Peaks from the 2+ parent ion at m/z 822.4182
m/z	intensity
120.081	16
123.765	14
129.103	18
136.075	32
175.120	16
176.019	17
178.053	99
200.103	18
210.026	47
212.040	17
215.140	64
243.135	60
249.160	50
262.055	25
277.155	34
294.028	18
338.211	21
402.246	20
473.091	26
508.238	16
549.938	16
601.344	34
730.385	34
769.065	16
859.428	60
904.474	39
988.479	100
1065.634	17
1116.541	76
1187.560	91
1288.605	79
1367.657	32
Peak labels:
175.120 y1 +R
402.246 y3 +NL
601.344 y5 +AQ
730.385 y6 +E
859.428 y7 +E
988.479 y8 +E
1116.541 y9 +Q
1187.560 y10 +A
1288.605 y11 +T
243.135 b2 +EL
338.211 b3-H2O
215.140 a2
200.103 AQ internal
Leading candidate: ELLTAQEEEAQNLR (prob. 99%)
Mods: none
Chemical formula: C68H114N20O27
Theoretical neutral mass: 1642.8162 Da
Precursor error: +3.4 ppm
Measured neutral mass: 1642.822 Da

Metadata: Digest: trypsin. Which instrument and fragmentation? Q Exactive and HCD.